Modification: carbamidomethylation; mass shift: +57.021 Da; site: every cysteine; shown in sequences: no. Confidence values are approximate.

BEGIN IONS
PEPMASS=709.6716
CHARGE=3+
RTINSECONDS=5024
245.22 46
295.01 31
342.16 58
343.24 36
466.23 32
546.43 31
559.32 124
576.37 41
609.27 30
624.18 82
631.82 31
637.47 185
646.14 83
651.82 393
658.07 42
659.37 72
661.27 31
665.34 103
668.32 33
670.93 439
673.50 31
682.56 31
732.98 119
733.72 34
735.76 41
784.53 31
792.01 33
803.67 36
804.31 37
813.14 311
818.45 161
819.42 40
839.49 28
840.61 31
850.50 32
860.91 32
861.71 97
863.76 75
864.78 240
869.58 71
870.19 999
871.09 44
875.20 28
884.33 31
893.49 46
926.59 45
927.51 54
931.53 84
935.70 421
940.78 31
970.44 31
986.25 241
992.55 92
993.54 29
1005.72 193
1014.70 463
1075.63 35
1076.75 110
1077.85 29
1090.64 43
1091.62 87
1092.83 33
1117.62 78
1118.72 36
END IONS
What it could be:
1) VGTMNCFTVWINKNGEKE, near certain
Mods: only the fixed ones; Molecular formula: C92H143N25O29S2; Monoisotopic mass: 2125.9925 Da; Measured neutral mass: 2125.993 Da; Order taken from the database: T8-V9, N12-K13, N14-E18
Peak assignments: y5 (576.37), y7 (818.45), y8 (931.53), y9 (1117.62), y11 2+ (659.37), y12 2+ (732.98), y13 2+ (813.14), y14 2+ (870.19), y15 2+ (935.70), y15 3+ (624.18), y16 2+ (986.25), y17 2+ (1014.70), y17-H2O 2+ (1005.72), y17-H2O 3+ (670.93), b8-H2O (893.49), b9-H2O (992.55), y9 2+ or y5-NH3 (559.32), b6-NH3 or b11-H2O 2+ (646.14), b15 2+ or y14-NH3 2+ (861.71), y7 iso1 (819.42), b9-H2O iso1 (993.54), y9 iso1 (1118.72)

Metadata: In terms of species, the sample is from Schizosaccharomyces pombe OY26. Cells lysed in RIPA with protease inhibitors, short in-gel run on 4-12% Bis-Tris gel, reduction/alkylation, in-gel digestion (AspN or GluC, 16 h), C18 StageTip desalting; nanoLC C18 110 min gradient, Orbitrap Elite, top-20 CID in ion trap. The sample: strain: oy26; material: whole cell lysate; extract: in-gel digest with GluC. Proteolytic enzyme: Glu-C. These are CID spectra acquired on LTQ Orbitrap Elite. MS2 resolution: low (0.5 m/z tolerance).